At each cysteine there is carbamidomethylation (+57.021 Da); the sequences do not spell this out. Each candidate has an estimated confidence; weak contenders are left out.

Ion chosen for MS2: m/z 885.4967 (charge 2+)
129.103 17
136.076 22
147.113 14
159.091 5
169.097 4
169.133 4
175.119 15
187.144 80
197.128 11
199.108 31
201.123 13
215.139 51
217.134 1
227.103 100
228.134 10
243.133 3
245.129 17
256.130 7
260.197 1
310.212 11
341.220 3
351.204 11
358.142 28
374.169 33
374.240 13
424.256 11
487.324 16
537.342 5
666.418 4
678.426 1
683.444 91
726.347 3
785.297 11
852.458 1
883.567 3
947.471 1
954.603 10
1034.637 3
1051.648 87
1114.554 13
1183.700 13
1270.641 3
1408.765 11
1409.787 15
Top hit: TIFPEMPASLPVLNLK
Estimated confidence: firm
Matched intensity: 83% | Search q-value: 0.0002 | Observed mass: 1768.979 Da | Residues whose order the peaks leave open: T1-I2, F3-M6, S9-L10, P11-V12
What each peak is: y1 147.113, y2 260.197, y3 374.240, y4 487.324, y6 683.444, y8 883.567, y9 954.603, y10 1051.648, b2 215.139, y1-H2O 129.103, y6-NH3 666.418, b2-H2O 197.128, a2 187.144, int. PA 169.097, int. PE-CO 199.108, int. SL 201.123, int. FP-CO 217.134, int. PE 227.103, int. LN 228.134, int. FP 245.129, int. PAS 256.130, int. LPV 310.212, int. LNL 341.220, int. PEM 358.142, int. FPE 374.169, int. PVLN 424.256, int. PVLNL 537.342

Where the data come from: The sample derives from Arabidopsis thaliana. Sample details: strain: Col-0; material: roots; treatment: naphthyl acetic acid; dose: 5 µM; time: 3 days after treatment (17 days growth); medium: 0.3x Murashige and Skoog, 1% sucrose, liquid; extract: anti-GFP co-immunoprecipitation of crosslinked microsomes. The proteins had been digested by trypsin. The spectra were recorded on Q Exactive.